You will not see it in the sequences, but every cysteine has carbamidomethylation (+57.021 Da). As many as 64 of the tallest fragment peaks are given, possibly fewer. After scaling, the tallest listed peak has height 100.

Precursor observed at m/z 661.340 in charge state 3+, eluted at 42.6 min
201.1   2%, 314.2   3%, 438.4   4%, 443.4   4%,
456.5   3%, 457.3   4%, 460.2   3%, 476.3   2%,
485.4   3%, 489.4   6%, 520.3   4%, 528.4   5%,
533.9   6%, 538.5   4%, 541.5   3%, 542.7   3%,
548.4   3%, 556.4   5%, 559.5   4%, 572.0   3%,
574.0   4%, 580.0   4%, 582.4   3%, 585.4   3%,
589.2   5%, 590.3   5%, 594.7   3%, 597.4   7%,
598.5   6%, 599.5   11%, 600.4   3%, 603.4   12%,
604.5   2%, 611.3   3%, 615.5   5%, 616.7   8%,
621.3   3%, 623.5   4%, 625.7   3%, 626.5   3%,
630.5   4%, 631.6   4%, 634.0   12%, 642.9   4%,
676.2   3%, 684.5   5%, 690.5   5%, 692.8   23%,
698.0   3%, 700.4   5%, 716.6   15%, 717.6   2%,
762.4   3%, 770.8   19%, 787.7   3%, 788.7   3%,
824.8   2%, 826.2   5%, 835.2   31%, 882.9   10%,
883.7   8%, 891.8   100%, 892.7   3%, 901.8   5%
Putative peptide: AELERPPCQNAINTLQK
Confidence in the match: 0.99
Intensity explained: 59% | Bond coverage: 8 of 16
Labelled peaks:
489.4	y4
603.4	y5
716.6	y6
787.7	y7
692.8	y12^2+
770.8	y13^2+
835.2	y14^2+
891.8	y15^2+
201.1	b2
314.2	b3
443.4	b4
599.5	b5
634.0	b11^2+
585.4	y5-H2O
582.4	b5-NH3
882.9	y15-H2O^2+ or y15-NH3^2+
600.4	b5 M+1
604.5	y5 M+1
717.6	y6 M+1

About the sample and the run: Derived from Drosophila melanogaster. Experimental condition: strain: S2; material: cells, immunoprecipitated gel band. Proteolytic enzyme: trypsin. Acquisition details: instrument LTQ Orbitrap Elite, fragmentation CID. Fragment tolerance: 0.5 m/z.